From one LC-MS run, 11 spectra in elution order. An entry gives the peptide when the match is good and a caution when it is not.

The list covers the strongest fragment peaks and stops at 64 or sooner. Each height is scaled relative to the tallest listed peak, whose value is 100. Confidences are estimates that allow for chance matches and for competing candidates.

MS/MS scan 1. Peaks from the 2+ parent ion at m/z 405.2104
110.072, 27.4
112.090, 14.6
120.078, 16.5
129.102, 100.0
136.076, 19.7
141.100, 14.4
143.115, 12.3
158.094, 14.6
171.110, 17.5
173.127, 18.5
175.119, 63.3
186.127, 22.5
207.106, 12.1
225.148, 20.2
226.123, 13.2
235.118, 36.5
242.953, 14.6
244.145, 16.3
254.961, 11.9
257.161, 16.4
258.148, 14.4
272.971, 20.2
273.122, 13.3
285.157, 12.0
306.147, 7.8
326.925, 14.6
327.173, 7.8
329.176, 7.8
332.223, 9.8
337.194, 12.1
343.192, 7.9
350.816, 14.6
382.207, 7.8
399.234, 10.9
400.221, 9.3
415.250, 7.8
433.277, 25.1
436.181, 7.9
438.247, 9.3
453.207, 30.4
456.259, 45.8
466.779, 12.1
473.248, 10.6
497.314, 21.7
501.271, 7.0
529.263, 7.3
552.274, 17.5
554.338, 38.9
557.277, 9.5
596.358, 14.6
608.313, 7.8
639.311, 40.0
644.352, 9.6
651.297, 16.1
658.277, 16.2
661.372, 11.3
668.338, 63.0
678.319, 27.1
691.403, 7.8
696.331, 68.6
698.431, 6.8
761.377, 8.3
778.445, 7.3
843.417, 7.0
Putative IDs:
1. LGSVYDR	near certain, 98%
Protein: Hypothetical membrane protein (Cgl1266, Q8NR01); Protein positions: 45-51; Protein's organism: Corynebacterium glutamicum; Measured neutral mass: 808.406 Da
Peak assignments: 175.119 y1+ | 453.207 y3+ | 552.274 y4+ | 639.311 y5+ | 696.331 y6+ | 171.110 b2+ | 258.148 b3+ | 158.094 y1-NH3+ | 273.122 y2-NH3+ | 436.181 y3-NH3+ | 678.319 y6-H2O+ | 136.076 imm Y
Likely interfering peptide: RIEGPDLTGKK (3+), giving 399.234 b3+ | 433.277 y4+ | 456.259 b4+ | 668.338 b6+

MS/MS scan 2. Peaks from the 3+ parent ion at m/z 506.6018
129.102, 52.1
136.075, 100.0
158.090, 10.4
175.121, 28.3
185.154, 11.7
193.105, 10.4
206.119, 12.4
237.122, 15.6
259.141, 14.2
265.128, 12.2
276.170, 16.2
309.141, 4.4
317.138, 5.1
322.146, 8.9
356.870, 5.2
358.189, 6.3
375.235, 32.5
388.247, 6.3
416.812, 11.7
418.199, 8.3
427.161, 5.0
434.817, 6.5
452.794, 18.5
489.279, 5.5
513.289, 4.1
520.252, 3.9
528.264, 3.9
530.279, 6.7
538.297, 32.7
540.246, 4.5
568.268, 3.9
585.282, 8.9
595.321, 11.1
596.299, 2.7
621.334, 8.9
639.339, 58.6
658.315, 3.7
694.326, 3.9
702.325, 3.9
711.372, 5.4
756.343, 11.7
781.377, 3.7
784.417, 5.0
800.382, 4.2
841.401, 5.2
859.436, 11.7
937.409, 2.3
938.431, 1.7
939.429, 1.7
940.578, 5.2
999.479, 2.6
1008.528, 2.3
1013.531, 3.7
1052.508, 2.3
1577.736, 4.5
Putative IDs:
1. LKSTAGTGYTYVTR	very likely, 90%
Protein: Large ribosomal subunit protein bL33 (rpmG, Q8NS16); Protein positions: 12-25; Protein's organism: Corynebacterium glutamicum; Measured neutral mass: 1516.784 Da
Peak assignments: 175.121 y1+ | 276.170 y2+ | 375.235 y3+ | 538.297 y4+ | 639.339 y5+ | 859.436 y7+ | 158.090 y1-NH3+ | 259.141 y2-NH3+ | 621.334 y5-H2O+ | 999.479 y9-H2O+ | 136.075 imm Y

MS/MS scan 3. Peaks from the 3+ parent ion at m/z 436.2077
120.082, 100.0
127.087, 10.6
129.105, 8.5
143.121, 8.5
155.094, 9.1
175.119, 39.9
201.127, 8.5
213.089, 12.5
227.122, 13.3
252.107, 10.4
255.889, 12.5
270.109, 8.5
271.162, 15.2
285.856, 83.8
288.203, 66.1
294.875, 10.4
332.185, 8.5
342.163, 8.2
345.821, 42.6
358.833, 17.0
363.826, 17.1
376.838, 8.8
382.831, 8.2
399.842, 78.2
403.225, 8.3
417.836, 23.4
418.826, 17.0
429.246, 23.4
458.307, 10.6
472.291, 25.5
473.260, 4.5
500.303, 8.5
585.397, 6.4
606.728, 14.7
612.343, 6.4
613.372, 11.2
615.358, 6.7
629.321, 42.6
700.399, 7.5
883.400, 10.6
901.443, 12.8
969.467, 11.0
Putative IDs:
1. GGFFGPDPEDIR	very likely, 90%
Protein: Cytochrome bc1 complex cytochrome b subunit (qcrB, Q79VE9); Protein positions: 493-504; Protein's organism: Corynebacterium glutamicum; Measured neutral mass: 1305.601 Da
Peak assignments: 175.119 y1+ | 288.203 y2+ | 403.225 y3+ | 629.321 y5+ | 270.109 int(GPD) | 120.082 imm F

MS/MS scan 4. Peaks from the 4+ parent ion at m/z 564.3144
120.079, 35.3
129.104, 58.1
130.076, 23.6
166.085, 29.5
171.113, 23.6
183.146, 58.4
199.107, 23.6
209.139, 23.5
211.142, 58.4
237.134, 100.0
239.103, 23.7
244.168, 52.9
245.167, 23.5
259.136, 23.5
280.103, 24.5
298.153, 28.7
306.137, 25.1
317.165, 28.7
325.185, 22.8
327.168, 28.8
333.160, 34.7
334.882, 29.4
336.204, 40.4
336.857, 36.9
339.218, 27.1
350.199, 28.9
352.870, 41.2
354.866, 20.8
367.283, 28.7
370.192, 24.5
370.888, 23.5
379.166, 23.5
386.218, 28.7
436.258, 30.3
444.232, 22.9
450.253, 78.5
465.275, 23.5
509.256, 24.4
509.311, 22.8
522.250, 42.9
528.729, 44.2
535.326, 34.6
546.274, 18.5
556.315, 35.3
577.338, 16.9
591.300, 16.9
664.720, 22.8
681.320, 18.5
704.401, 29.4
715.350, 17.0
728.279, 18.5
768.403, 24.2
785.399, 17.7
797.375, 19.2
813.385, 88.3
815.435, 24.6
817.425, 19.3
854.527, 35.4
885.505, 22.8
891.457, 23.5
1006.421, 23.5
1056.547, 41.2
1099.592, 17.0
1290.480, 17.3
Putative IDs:
1. VHVNLIPLNPTPGSKWDAAPK	very likely, 90%
Protein: Probable dual-specificity RNA methyltransferase RlmN (rlmN, Q8NP06); Protein positions: 306-326; Protein's organism: Corynebacterium glutamicum; Measured neutral mass: 2253.228 Da
Peak assignments: 244.168 y2+ | 815.435 y7+ | 1056.547 y10+ | 237.134 b2+ | 336.204 b3+ | 450.253 b4+ | 129.104 y1-H2O+ | 209.139 a2+

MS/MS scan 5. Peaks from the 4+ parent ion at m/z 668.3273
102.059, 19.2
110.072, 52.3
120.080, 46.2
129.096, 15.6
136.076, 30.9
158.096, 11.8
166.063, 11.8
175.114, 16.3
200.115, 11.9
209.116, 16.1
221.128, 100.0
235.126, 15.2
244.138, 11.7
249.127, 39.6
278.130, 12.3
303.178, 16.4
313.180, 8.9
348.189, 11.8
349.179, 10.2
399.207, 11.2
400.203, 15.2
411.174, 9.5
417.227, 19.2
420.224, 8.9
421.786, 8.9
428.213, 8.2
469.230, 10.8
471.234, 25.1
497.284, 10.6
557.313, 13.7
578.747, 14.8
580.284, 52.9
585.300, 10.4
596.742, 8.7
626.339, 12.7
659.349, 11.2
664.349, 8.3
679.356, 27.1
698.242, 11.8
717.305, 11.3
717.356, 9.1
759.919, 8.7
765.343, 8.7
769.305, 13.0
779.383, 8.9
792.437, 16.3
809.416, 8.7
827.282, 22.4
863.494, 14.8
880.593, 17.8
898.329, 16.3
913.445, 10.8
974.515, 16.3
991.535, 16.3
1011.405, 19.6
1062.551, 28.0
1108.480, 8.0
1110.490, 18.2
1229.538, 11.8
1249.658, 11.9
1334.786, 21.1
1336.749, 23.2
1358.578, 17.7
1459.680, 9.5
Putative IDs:
1. TFVIAHDQDSDEHLAQALVYNAGR	very likely, 90%
Protein: Archaeal fructose-1,6-bisphosphatase and related enzymes of inositol monophosphatase family (Cgl0800, Q8NS79); Protein positions: 8-31; Protein's organism: Corynebacterium glutamicum; Measured neutral mass: 2669.280 Da
Peak assignments: 303.178 y3+ | 417.227 y4+ | 209.116 y4++ | 580.284 y5+ | 679.356 y6+ | 792.437 y7+ | 991.535 y9+ | 1062.551 y10+ | 249.127 b2+ | 348.189 b3+ | 1229.538 b11+ | 1358.578 b12+ | 974.515 y9-NH3+ | 221.128 a2+ | 110.072 imm H | 120.080 imm F | 136.076 imm Y

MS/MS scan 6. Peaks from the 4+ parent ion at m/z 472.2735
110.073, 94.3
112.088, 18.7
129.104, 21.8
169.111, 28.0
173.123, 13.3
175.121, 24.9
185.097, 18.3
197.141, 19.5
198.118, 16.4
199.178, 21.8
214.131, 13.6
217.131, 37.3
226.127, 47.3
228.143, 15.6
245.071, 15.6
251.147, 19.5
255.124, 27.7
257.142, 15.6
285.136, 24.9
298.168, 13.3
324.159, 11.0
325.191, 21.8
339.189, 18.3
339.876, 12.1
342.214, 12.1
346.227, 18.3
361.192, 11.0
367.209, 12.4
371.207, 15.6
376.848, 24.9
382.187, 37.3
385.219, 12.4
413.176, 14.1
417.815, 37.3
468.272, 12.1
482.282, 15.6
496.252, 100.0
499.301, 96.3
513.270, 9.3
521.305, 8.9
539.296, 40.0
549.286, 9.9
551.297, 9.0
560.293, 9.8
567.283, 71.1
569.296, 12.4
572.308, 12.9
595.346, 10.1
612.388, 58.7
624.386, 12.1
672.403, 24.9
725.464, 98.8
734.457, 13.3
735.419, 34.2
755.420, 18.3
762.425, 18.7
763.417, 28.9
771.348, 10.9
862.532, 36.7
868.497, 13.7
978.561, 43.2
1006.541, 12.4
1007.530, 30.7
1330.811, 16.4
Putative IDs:
1. QLDRAPVPFHLLPQVR	very likely, 90%
Protein: L-lactate dehydrogenase (FMN-dependent) and related alpha-hydroxy acid dehydrogenases (Cgl2918, Q8NLM3); Protein positions: 289-304; Protein's organism: Corynebacterium glutamicum; Measured neutral mass: 1885.065 Da
Peak assignments: 175.121 y1+ | 499.301 y4+ | 612.388 y5+ | 725.464 y6+ | 862.532 y7+ | 513.270 b4+ | 257.142 b4++ | 385.219 y3-NH3+ | 482.282 y4-NH3+ | 595.346 y5-NH3+ | 496.252 b4-NH3+ | 567.283 b5-NH3+ | 762.425 b7-H2O+ | 763.417 b7-NH3+ | 1006.541 b9-H2O+ | 1007.530 b9-NH3+ | 572.308 b10-H2O++ | 285.136 int(FH) | 325.191 int(PQV) | 382.187 int(PFH) | 110.073 imm H | 112.088 imm R-NH3

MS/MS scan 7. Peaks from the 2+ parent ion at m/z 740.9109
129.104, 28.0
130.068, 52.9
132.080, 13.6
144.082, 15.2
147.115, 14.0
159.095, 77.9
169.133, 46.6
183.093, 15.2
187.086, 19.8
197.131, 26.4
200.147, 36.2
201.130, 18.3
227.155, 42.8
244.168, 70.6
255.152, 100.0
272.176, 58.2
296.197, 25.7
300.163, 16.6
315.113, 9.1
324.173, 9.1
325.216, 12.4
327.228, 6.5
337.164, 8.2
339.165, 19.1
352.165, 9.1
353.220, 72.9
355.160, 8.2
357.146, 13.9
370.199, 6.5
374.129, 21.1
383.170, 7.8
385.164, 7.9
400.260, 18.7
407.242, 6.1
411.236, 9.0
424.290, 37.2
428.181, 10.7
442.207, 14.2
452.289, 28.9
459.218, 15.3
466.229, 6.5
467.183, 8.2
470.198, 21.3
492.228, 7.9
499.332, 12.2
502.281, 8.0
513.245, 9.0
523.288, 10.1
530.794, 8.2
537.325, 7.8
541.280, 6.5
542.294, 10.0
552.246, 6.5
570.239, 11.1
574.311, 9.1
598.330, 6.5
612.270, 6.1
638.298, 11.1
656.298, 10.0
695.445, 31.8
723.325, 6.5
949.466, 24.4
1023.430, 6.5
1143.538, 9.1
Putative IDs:
1. WLSDNGIPVVGVPK	very likely, 90%
Protein: ATP-dependent 6-phosphofructokinase (pfkA, Q8NR14); Protein positions: 115-128; Protein's organism: Corynebacterium glutamicum; Measured neutral mass: 1479.807 Da
Peak assignments: 147.115 y1+ | 244.168 y2+ | 400.260 y4+ | 499.332 y5+ | 695.445 y7+ | 129.104 y1-H2O+ | 272.176 a2+ | 353.220 int(PVVG) | 452.289 int(PVVGV) | 159.095 imm W

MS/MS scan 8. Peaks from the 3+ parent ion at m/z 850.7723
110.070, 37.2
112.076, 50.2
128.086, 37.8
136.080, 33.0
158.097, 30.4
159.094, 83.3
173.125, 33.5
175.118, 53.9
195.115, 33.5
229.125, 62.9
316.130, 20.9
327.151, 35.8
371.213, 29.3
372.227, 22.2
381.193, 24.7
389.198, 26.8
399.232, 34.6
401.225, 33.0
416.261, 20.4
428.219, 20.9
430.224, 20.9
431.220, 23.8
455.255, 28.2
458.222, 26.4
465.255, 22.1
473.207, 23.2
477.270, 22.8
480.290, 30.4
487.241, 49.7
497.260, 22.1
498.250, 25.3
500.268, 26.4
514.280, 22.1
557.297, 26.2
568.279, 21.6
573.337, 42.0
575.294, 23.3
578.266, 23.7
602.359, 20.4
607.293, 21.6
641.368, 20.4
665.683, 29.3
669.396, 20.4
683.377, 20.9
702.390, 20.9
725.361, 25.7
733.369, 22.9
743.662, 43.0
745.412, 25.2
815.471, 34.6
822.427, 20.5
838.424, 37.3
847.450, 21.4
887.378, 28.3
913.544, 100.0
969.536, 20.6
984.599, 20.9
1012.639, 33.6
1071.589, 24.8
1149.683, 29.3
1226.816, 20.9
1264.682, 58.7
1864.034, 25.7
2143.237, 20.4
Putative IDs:
1. VTGTWELGQGWADHVVAEVVIGAR	very likely, 90%
Protein: 3-oxoacyl-(Acyl-carrier-protein) synthase (Cgl2495, Q8NMS0); Protein positions: 1825-1848; Protein's organism: Corynebacterium glutamicum; Measured neutral mass: 2549.295 Da
Peak assignments: 175.118 y1+ | 416.261 y4+ | 372.227 y7++ | 913.544 y9+ | 1149.683 y11+ | 1264.682 y12+ | 399.232 y4-NH3+ | 110.070 imm H | 159.094 imm W

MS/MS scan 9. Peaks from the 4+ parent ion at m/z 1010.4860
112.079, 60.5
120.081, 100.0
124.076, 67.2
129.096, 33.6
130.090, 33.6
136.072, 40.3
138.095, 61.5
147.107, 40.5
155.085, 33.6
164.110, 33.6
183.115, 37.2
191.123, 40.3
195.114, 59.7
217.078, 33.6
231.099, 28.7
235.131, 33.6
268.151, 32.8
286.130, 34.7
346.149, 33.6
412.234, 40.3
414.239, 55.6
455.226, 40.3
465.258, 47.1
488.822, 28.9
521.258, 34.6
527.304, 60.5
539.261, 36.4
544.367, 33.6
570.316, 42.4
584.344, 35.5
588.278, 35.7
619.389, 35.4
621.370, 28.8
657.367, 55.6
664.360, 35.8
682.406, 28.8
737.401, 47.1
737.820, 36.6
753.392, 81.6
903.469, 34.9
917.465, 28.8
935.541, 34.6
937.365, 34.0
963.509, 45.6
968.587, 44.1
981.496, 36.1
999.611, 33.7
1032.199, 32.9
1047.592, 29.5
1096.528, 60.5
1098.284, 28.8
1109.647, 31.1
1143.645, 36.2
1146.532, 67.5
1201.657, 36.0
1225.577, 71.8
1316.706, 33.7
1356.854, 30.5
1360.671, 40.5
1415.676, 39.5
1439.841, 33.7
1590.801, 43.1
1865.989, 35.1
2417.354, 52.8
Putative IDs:
1. QRELPELDDEFAQLASEFDTIEELRESTVSDVEAK	toss-up, 60%
Measured neutral mass: 4037.915 Da
Peak assignments: 903.469 y16++ | 527.304 b4+ | 753.392 b6+ | 981.496 b8+ | 1096.528 b9+ | 1225.577 b10+ | 917.465 y9-H2O+ | 963.509 b8-H2O+ | 120.081 imm F

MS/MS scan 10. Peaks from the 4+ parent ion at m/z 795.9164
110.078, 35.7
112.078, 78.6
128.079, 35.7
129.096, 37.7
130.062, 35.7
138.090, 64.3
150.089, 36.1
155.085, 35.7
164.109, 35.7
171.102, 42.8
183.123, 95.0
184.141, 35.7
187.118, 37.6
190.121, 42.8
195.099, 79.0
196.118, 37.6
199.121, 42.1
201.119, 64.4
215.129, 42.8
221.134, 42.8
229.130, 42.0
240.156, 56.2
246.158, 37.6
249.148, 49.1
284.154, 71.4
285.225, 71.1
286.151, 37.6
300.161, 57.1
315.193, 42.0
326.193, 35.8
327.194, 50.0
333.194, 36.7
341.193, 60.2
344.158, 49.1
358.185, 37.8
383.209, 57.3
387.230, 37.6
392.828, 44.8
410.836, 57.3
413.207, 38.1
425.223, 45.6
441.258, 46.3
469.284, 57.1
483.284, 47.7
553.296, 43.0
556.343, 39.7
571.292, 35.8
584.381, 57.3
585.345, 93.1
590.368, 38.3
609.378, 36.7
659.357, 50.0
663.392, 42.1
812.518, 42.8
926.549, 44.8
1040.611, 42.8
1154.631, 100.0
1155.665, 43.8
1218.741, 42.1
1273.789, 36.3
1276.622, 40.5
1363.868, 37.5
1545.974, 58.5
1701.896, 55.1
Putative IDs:
1. GIDTFGPIGPWIETDINSIDLDNLPIKAR	toss-up, 60%
Measured neutral mass: 3179.636 Da
Peak assignments: 246.158 y2+ | 584.381 y5+ | 926.549 y8+ | 1154.631 y10+ | 229.130 y2-NH3+

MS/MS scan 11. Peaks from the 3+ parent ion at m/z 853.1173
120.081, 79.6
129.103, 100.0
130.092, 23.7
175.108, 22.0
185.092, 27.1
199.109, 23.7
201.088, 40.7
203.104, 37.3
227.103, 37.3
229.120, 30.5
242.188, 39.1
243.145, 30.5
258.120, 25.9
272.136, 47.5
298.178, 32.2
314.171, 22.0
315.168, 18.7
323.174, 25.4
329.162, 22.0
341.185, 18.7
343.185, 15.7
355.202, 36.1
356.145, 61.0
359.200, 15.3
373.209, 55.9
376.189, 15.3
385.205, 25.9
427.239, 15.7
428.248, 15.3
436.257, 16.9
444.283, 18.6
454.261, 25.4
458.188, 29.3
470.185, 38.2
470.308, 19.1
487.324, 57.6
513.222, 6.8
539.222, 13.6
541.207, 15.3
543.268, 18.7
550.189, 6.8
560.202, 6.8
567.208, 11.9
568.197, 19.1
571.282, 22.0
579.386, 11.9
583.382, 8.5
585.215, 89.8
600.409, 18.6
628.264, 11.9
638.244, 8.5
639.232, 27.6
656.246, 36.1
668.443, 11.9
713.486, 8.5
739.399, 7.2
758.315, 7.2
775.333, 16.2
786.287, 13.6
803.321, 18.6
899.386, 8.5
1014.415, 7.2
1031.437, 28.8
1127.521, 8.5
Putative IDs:
1. TTIGVPEENDAFLDAAAEIIKLNL	very likely, 90%
Protein: Histidinol-phosphate aminotransferase (hisC, Q9KJU4); Protein positions: 343-366; Protein's organism: Corynebacterium glutamicum; Measured neutral mass: 2556.330 Da
Peak assignments: 487.324 y4+ | 600.409 y5+ | 713.486 y6+ | 203.104 b2+ | 373.209 b4+ | 1127.521 b11+ | 229.120 y2-NH3+ | 583.382 y5-NH3+ | 185.092 b2-H2O+ | 298.178 b3-H2O+ | 355.202 b4-H2O+ | 454.261 b5-H2O+ | 175.108 a2+ | 314.171 int(AEI) | 356.145 int(PEE) | 376.189 int(FLD) | 470.185 int(PEEN) | 585.215 int(PEEND) | 120.081 imm F

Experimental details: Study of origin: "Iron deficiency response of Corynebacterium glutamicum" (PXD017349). The sample analysed here came from Corynebacterium glutamicum ATCC 13032. Sample details: strain: ATCC 13032; genotype: wild type; material: cells; medium: glucose minimal medium; time: late exponential phase; treatment: regular iron; dose: 36 µM iron. Protein digestion was performed with trypsin. Instrument used: TripleTOF 6600.